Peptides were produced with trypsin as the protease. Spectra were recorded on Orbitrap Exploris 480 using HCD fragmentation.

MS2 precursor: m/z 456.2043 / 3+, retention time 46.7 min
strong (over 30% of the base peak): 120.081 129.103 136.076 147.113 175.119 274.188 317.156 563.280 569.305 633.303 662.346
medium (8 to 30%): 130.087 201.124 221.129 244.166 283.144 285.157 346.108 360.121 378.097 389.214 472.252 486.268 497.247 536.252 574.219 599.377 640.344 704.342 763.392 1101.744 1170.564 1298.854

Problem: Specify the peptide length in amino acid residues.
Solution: A total of 12 residues.

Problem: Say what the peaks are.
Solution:
175.119 → y_1 +R
274.188 → y_2 +V
389.214 → y_3 +D
536.252 → y_4 +M[+15.9949]
633.303 → y_5 +P
317.156 → y_5++
704.342 → y_6 +A
472.252 → y_4-CH4SO
569.305 → y_5-CH4SO
285.157 → y_5-CH4SO++
640.344 → y_6-CH4SO
574.219 → b_5-H2O
201.124 → a_2
360.121 → PM[+15.9949]D internal
378.097 → DDM[+15.9949] internal

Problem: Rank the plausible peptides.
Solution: IDDM[+15.9949]TAAPM[+15.9949]DVR (near certain, 99%)

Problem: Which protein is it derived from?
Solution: Replication protein A 32 kDa subunit (RPA2, P15927), residues 94 to 105.

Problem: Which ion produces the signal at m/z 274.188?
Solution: m/z 274.188: y_2, the last 2 residues (VR), charge 1+.

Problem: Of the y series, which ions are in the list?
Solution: y1, y2, y3, y4, y5 and y6.